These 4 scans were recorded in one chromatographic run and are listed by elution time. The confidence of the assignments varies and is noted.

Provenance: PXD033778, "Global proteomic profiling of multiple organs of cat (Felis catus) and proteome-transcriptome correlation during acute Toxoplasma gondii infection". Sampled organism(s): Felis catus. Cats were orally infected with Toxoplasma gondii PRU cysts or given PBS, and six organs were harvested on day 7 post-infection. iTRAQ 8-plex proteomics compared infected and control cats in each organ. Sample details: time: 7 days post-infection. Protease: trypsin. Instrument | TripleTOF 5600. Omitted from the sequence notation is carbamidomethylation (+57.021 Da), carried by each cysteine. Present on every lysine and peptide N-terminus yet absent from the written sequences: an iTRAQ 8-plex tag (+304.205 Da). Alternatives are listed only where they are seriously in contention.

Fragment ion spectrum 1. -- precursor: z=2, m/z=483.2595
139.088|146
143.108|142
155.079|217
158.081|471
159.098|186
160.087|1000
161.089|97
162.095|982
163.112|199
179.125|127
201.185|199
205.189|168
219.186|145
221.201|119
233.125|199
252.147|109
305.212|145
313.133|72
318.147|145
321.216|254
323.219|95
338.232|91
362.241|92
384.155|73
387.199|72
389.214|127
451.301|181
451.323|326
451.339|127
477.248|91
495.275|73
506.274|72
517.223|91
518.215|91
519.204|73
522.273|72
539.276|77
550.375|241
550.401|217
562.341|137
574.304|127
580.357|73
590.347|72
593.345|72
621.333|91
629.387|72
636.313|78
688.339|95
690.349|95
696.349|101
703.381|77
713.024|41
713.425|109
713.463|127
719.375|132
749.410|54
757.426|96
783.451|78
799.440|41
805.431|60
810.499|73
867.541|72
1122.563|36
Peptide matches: no reliable match

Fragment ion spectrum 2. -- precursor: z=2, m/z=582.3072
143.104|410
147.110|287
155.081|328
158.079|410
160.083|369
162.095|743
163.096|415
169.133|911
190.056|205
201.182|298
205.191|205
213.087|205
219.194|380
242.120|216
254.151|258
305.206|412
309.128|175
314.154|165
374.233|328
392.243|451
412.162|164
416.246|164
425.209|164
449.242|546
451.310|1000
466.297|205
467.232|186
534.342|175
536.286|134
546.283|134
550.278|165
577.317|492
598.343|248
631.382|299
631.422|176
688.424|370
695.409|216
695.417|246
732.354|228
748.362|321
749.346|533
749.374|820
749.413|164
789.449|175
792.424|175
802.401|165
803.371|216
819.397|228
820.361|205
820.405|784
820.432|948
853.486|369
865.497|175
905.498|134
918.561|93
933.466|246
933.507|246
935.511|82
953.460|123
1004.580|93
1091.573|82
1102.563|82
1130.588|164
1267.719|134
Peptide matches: no confident match

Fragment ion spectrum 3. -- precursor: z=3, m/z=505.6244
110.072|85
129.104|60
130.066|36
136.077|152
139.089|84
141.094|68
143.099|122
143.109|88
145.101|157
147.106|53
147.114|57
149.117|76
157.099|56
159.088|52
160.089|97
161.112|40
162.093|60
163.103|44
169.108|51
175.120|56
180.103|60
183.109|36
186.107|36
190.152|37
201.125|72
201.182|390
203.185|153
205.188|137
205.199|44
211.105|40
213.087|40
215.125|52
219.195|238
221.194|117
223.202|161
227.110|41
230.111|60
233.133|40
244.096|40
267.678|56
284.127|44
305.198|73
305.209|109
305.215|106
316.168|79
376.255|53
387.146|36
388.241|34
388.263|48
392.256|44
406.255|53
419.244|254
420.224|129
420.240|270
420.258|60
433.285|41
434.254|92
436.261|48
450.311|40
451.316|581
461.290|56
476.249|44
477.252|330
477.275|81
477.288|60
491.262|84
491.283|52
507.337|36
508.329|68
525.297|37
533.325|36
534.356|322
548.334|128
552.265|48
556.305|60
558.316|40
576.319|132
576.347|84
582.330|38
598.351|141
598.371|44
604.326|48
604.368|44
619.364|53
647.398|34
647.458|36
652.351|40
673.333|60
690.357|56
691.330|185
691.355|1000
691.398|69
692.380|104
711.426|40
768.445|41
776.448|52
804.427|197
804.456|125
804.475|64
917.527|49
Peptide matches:
1. LEEQLM(ox)K - 0.30
Fragment assignments: 451.316 y1, 598.351 y2, 711.426 y3, 420.258 y4++, 804.427 b4, 917.527 b5, 534.356 y2-CH4SO, 305.209 whole tag

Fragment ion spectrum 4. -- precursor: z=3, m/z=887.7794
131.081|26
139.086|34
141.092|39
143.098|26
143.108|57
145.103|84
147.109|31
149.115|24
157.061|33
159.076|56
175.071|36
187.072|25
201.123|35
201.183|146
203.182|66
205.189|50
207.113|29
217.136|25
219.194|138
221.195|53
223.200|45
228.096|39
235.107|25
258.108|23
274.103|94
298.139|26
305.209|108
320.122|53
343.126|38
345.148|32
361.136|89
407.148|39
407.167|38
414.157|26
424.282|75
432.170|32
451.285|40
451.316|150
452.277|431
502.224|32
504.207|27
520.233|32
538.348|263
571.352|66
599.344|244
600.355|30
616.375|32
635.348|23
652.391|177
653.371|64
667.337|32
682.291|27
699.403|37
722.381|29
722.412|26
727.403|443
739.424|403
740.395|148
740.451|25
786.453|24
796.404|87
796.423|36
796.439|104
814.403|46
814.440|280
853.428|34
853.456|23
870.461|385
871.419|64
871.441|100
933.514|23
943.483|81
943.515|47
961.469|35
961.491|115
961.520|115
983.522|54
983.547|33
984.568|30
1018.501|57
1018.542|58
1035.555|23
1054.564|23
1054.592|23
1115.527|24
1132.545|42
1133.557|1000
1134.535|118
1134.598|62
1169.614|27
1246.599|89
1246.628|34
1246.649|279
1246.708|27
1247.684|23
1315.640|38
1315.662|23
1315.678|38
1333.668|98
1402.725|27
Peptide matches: none found